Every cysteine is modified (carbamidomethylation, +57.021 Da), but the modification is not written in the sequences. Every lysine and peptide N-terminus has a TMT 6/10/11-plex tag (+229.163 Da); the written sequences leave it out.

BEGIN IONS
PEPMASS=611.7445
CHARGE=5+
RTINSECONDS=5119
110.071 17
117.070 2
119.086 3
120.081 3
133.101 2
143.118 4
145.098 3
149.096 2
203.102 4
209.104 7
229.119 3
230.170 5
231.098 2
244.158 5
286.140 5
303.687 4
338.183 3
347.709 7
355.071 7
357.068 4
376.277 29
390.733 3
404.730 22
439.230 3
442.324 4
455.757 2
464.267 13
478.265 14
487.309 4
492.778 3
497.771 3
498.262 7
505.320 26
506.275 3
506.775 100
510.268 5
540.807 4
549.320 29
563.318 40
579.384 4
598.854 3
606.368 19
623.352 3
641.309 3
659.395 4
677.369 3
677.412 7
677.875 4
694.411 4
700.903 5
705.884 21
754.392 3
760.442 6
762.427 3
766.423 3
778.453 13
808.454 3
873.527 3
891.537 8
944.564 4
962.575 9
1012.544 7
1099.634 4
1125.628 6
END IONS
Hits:
1. VIHDNFGIVEGLMTTVHAITATQ[Deamidated]K, probability 0.99
Mods: deamidation on Q23; Error: +7.7 ppm; Share of listed intensity explained: 80%; Bond coverage: 18 of 23; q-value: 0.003; Order taken from the database: V1-I2, V9-E10, T14-V16, T20-A21
What each peak is: 110.071 (imm H), 120.081 (imm F), 203.102 (TT internal), 209.104 (HA internal), 229.119 (VE internal), 230.170 (whole tag), 231.098 (TQ[Deamidated] internal), 286.140 (VEG internal), 303.687 (y3++), 338.183 (TVH internal), 347.709 (b4++), 376.277 (y1), 404.730 (b5++), 439.230 (TTVH internal), 442.324 (b2), 478.265 (b6++), 487.309 (y2-H2O), 497.771 (b7-H2O++), 498.262 (b7-NH3++), 505.320 (y2), 506.775 (b7++), 563.318 (b8++), 579.384 (b3), 606.368 (y3), 659.395 (y4-H2O), 677.369 (b10++), 677.875 (b10++ 13C), 694.411 (b4), 700.903 (y11++), 705.884 (b11++), 760.442 (y5-H2O), 762.427 (b12++), 766.423 (y12++), 778.453 (y5), 808.454 (b5), 873.527 (y6-H2O), 891.537 (y6), 944.564 (y7-H2O), 962.575 (y7), 1012.544 (b7), 1099.634 (y8), 1125.628 (b8)

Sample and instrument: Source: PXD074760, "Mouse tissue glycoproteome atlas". The sample derives from Mus musculus. This study builds a tissue-resolved N-glycoproteome and proteome atlas of adult male and female C57BL/6N mice across 19 tissues to find sex-linked glycosylation differences. For each tissue, digests from five male and five female mice plus a pooled reference were TMT11plex-labelled, then analysed as HILIC-enriched glycopeptide and unenriched peptide fractions. Recorded for this sample: strain: C57BL/6N; material: small intestine; extract: glycopeptide enriched (ZIC-HILIC); sex: 5 male and 5 female mice plus pooled reference in one TMT set. Digestion was done with trypsin. The instrument in this experiment was Orbitrap Exploris 240; ions were fragmented by HCD.